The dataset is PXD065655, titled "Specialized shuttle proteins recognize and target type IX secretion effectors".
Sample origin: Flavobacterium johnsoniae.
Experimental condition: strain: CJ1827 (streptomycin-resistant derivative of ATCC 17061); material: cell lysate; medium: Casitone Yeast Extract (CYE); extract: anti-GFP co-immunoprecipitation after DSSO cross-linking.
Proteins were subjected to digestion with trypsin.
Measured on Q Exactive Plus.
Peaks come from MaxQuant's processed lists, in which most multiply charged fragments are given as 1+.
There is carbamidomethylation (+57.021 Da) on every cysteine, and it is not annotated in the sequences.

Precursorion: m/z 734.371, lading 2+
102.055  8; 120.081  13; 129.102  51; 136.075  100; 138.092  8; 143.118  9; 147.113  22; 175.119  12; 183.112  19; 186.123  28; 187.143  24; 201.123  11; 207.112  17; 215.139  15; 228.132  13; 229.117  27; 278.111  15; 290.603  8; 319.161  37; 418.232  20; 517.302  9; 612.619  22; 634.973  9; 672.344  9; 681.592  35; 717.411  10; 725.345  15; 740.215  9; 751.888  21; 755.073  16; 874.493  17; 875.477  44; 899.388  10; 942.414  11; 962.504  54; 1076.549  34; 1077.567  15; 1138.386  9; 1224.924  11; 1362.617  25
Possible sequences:
  LDYNSSATVVVGN[Deamidated]K - 0.98
PTMs: deamidation on N13
Calculated mass: 1466.7253 Da
Bond coverage: 9 of 13
Source protein: Uncharacterized conserved protein, contains GH25 family domain (SAMN05444388_10521, A0A1M5NIJ6)
Protein positions: 120-133
Organism: Flavobacterium johnsoniae
Measured neutral mass: 1466.727 Da
Identified fragments: y1-H2O (129.102) | imm(Y) (136.075) | y1 (147.113) | a2 (201.123) | b2 (229.117) | int(YN) (278.111) | y3 (319.161) | y4 (418.232) | y5 (517.302) | y7 (717.411) | y9 (875.477) | y10 (962.504) | y11 (1076.549)